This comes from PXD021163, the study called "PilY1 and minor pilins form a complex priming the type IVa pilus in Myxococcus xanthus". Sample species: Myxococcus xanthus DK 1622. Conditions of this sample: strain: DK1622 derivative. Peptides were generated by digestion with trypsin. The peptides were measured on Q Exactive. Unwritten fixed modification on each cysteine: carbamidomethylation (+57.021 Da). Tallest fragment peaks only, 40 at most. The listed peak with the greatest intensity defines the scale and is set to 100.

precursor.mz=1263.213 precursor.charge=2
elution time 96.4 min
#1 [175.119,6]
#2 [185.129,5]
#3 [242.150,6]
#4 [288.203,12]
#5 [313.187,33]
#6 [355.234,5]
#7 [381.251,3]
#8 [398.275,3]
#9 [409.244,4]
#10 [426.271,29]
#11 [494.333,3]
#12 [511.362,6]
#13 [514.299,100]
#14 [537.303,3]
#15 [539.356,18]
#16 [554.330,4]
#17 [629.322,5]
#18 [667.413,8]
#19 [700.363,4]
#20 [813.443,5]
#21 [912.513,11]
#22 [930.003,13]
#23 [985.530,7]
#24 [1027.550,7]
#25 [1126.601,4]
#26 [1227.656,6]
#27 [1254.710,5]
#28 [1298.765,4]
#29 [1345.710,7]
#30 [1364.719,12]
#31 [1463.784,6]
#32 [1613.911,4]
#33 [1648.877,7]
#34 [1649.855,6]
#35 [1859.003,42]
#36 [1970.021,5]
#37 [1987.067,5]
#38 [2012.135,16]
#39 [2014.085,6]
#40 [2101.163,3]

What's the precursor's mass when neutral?
Computed: 2524.411 Da. Method: (m/z − 1.00728) × 2.

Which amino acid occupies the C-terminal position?
It is arginine (R).

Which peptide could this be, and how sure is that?
- ALQLLQPLGQVHTVDVLADPEIR - 0.99

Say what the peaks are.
{"y1": 175.12, "y2": 288.20, "y4": 514.30, "y5": 629.32, "y6": 700.36, "y7": 813.44, "y8": 912.51, "y9": 1027.55, "y10": 1126.60, "y11": 1227.66, "y12": 1364.72, "y13": 1463.78, "y15": 1648.88, "y17": 1859.00, "y17^2": 930.00, "y18": 1987.07, "b2": 185.13, "b3": 313.19, "b4": 426.27, "b5": 539.36, "b6": 667.41, "b12": 1298.77, "b15": 1613.91, "b19": 2012.14, "y18-NH3": 1970.02, "y18-NH3^2": 985.53, "b4-NH3": 409.24, "a4": 398.28, "a5": 511.36, "int(LQ)": 242.15, "int(LQL)": 355.23}

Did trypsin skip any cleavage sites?
Count: 0.

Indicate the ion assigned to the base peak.
Assignment for m/z 514.299: y4, i.e. the last 4 residues (PEIR), charge 1+.

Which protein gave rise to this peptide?
Glutaredoxin (MXAN_2024, Q1DAS0), residues 37 to 59.